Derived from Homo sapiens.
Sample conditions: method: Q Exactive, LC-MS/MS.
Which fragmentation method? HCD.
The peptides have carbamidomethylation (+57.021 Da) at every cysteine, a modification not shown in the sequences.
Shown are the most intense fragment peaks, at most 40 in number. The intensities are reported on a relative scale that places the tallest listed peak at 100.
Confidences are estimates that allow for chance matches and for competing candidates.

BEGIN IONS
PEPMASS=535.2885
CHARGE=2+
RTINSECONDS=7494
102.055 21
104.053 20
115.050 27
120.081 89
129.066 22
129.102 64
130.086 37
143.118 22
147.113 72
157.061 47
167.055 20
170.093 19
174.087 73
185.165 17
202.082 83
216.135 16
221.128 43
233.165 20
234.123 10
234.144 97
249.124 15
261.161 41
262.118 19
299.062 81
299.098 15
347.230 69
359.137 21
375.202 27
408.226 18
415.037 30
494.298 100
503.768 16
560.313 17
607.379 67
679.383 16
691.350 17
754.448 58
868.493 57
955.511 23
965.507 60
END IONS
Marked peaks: y1 +K 147.113 | y2 +S 234.144 | y3 +L 347.230 | y4 +F 494.298 | y5 +L 607.379 | y6 +F 754.448 | y7 +N 868.493 | b2 +NS 202.082 | y1-H2O 129.102 | y1-NH3 130.086 | y2-H2O 216.135 | b3-NH3 299.098 | a2 174.087 | internal FL-CO 233.165 | internal NF-CO 234.123 | internal FL 261.161 | internal NF 262.118 | internal NFL 375.202 | internal FLF 408.226 | Imm-F 120.081
Top candidate: NSNFLFLSK
Match probability: 99%
Bond coverage: 7 of 8
Protein's organism: Homo sapiens
Measured neutral mass: 1068.562 Da
Residues whose order the peaks leave open: N1-S2